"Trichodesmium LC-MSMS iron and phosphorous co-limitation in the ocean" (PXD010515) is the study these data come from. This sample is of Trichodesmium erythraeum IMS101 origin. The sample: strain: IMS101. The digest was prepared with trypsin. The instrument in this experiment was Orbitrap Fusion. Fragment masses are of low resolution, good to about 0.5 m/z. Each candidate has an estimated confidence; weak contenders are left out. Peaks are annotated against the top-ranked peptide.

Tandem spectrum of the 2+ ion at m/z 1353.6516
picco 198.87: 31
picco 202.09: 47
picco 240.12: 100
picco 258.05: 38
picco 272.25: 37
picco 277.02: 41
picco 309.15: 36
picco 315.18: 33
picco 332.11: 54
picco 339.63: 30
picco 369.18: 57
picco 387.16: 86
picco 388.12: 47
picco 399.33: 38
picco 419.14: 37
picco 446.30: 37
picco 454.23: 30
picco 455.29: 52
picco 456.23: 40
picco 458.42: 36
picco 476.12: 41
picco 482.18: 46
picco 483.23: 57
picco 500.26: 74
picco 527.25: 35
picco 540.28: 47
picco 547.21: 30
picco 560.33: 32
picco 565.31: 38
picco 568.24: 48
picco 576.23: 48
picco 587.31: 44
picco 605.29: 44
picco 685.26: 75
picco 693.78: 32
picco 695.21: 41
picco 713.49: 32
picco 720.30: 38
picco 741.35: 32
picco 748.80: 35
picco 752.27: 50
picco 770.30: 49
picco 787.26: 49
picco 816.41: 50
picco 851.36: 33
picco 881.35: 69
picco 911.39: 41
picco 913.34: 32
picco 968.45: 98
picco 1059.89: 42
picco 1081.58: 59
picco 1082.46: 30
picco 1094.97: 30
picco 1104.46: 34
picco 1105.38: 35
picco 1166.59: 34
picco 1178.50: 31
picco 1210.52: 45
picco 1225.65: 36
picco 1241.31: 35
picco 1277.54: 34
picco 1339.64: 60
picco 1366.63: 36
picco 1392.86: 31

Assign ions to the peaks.
476.12 -> y4; 605.29 -> y5 +E; 752.27 -> y6 +F; 881.35 -> y7 +E; 968.45 -> y8 +S; 1081.58 -> y9 +I; 1210.52 -> y10 +E; 258.05 -> b2 +EK; 387.16 -> b3 +E; 500.26 -> b4 +L; 240.12 -> b2-H2O; 369.18 -> b3-H2O; 483.23 -> b4-NH3; 1082.46 -> y9 isotope

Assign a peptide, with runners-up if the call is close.
EKELPELDDDLAQEISEFETIDK (99%)

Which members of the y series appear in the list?
y4, y5, y6, y7, y8, y9 and y10.

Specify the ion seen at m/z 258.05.
The peak at m/z 258.05 is b2: the first 2 residues (EK), charge 1+.

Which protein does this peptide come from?
Trigger factor (tig, Q118P4), residues 257 to 279.

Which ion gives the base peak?
That peak, m/z 240.12, is b2-H2O: the first 2 residues (EK), charge 1+ after loss of water.